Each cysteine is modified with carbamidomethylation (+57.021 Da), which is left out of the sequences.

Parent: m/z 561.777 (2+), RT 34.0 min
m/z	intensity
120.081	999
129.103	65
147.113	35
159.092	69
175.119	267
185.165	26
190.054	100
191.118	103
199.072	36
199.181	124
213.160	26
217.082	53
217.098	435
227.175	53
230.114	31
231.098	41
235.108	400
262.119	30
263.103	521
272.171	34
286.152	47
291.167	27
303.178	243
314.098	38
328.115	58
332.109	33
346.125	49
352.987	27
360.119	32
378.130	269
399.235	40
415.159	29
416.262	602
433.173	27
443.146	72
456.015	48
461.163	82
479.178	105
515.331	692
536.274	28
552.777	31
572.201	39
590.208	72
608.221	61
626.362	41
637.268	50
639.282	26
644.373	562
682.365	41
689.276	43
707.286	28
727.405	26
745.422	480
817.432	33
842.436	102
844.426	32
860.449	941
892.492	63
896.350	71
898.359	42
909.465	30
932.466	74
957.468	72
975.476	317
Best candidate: FN(deam)DTEVLQR
Est. probability: 0.99
Monoisotopic mass: 1121.5353 Da | Intensity explained: 80% | Bond coverage: 8 of 8 | Protein: Biotinidase (BTD, P43251) | Position in protein: 149-157 | Taxon: Homo sapiens
Explained peaks:
- imm. F, 120.081
- y1, 175.119
- int VL-CO, 185.165
- int DT-H2O, 199.072
- int VL, 213.160
- int DT, 217.082
- int TE, 231.098
- a2, 235.108
- b2, 263.103
- y2-NH3, 286.152
- y2, 303.178
- int N(deam)DT-H2O, 314.098
- int DTE-H2O, 328.115
- int N(deam)DT, 332.109
- int DTE, 346.125
- b3-H2O, 360.119
- b3, 378.130
- y3-NH3, 399.235
- y3, 416.262
- b4-H2O, 461.163
- b4, 479.178
- y4, 515.331
- b5-H2O, 590.208
- b5, 608.221
- y5-H2O, 626.362
- y5, 644.373
- b6-H2O, 689.276
- b6, 707.286
- y6-H2O, 727.405
- y6, 745.422
- y7-H2O, 842.436
- y7, 860.449
- y8-H2O, 957.468
- y8, 975.476

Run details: Source organism: Homo sapiens. The protease used was trypsin. The experiment used HCD for fragmentation.